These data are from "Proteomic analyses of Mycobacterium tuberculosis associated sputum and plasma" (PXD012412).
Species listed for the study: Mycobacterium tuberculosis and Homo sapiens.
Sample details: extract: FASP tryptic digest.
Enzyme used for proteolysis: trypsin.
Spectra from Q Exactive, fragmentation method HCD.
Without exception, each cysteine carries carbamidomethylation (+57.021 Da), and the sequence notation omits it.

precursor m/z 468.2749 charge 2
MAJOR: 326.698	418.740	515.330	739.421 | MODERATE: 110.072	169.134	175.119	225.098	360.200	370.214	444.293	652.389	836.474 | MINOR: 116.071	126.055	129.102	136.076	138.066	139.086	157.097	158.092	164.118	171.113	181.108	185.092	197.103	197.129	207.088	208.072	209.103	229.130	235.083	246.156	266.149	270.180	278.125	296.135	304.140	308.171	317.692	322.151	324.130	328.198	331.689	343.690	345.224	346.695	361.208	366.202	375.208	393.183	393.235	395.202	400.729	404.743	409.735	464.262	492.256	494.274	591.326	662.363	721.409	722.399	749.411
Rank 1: VPSHAVVAR, probability 99%
Chemical formula: C41H70N14O11
Precursor error: +0.4 ppm
Cleavages seen: 8 of 8
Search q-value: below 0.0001
Peak assignments:
m/z 175.12: y1
m/z 246.16: y2
m/z 345.22: y3
m/z 444.29: y4
m/z 515.33: y5
m/z 652.39: y6
m/z 326.70: y6++
m/z 739.42: y7
m/z 370.21: y7++
m/z 836.47: y8
m/z 418.74: y8++
m/z 197.13: b2
m/z 492.26: b5
m/z 591.33: b6
m/z 158.09: y1-NH3
m/z 229.13: y2-NH3
m/z 328.20: y3-NH3
m/z 721.41: y7-H2O
m/z 722.40: y7-NH3
m/z 361.21: y7-H2O++
m/z 409.74: y8-H2O++
m/z 266.15: b3-H2O
m/z 169.13: a2
m/z 464.26: a5
m/z 157.10: internal PS-CO
m/z 171.11: internal AV
m/z 181.11: internal HA-CO
m/z 185.09: internal PS
m/z 197.10: internal SH-CO
m/z 207.09: internal SH-H2O
m/z 209.10: internal HA
m/z 225.10: internal SH
m/z 270.18: internal AVV
m/z 278.13: internal SHA-H2O
m/z 296.14: internal SHA
m/z 304.14: internal PSH-H2O
m/z 308.17: internal HAV
m/z 322.15: internal PSH
m/z 395.20: internal SHAV
m/z 110.07: immonium H